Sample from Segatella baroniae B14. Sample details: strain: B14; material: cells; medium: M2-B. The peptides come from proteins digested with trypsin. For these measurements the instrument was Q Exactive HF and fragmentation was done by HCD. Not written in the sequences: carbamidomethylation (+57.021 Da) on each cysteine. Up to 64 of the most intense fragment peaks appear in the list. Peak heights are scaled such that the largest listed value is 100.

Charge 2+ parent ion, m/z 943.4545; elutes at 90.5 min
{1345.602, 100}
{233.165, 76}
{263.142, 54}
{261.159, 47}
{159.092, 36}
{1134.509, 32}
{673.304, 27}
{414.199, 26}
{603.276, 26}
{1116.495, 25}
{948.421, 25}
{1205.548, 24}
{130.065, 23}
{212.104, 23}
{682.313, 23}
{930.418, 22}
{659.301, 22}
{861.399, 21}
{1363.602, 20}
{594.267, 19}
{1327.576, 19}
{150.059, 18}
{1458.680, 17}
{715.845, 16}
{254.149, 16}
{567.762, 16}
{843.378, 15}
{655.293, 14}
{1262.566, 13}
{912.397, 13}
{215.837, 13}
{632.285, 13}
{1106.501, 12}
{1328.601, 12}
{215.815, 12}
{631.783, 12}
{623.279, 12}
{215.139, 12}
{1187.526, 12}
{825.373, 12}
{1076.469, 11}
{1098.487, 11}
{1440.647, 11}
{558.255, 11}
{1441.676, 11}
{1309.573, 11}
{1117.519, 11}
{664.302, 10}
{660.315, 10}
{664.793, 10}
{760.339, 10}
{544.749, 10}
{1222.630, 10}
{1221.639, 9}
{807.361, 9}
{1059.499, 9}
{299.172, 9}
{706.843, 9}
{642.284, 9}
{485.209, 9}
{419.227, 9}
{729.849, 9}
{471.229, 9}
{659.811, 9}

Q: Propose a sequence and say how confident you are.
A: IGQDGSTTTSWAGTLFLM
Reliability: very strong, 99%

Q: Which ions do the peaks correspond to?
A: y1 150.059, immonium W 159.092, internal-TL 215.139, internal-LF-CO 233.165, internal-LF 261.159, y2 263.142, b3 299.172, b4 414.199, internal-GTLF 419.227, b5 471.229, b6 558.255, b7-NH3 642.284, b7 659.301, b8 760.339, b9-H2O 843.378, b9 861.399, b10-H2O 930.418, b10 948.421, b11-H2O 1116.495, b11 1134.509, b12-H2O 1187.526, b12 1205.548, b13 1262.566, b14-H2O 1345.602, b14 1363.602, b15-H2O 1458.680

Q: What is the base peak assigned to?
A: Ion b14-H2O is the peak at m/z 1345.602: the first 14 residues (IGQDGSTTTSWAGT), charge 1+ after loss of water.